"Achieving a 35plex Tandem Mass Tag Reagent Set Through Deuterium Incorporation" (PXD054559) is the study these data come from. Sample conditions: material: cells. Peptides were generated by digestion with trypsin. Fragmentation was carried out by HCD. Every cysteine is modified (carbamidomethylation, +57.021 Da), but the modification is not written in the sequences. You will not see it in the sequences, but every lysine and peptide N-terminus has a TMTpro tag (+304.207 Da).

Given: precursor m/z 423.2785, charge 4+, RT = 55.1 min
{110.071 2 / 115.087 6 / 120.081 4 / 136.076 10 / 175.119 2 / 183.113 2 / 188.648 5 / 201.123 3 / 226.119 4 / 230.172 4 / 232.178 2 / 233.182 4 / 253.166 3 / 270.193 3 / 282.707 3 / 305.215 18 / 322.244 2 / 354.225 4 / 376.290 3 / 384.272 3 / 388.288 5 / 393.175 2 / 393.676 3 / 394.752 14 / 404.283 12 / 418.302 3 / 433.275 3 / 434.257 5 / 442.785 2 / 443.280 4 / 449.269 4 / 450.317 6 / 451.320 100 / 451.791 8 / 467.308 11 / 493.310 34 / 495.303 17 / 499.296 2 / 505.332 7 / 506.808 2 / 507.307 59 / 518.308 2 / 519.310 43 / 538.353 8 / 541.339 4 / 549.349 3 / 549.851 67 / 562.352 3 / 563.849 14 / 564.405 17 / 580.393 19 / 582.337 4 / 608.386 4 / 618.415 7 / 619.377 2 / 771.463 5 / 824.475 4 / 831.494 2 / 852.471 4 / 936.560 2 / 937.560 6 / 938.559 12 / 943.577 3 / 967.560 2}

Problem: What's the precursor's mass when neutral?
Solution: Neutral mass = 4 × (m/z − 1.00728) = 1689.085 Da.

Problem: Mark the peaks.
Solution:
m/z 451.320: y1 +K
m/z 564.405: y2 +L
m/z 282.707: y2²⁺
m/z 404.283: b1 +V
m/z 519.310: b2 +D
m/z 394.752: b4²⁺ +IR
m/z 443.280: b5²⁺ +P
m/z 507.307: b6²⁺ +Q
m/z 563.849: b7²⁺ +L
m/z 771.463: b4-NH3
m/z 376.290: a1
m/z 226.119: internal-PQ
m/z 270.193: internal-IR
m/z 495.303: internal-IRPQ
m/z 305.215: cleaved tag

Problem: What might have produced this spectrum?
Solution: VDIRPQLLK
Conf.: very high

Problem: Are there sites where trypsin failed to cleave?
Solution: No site was missed.

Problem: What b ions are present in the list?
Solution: b1, b2, b4, b5, b6 and b7.

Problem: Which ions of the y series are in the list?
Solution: y1 and y2.

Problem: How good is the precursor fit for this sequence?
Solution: Against the calculated m/z of 423.2772, the error is +3.0 ppm.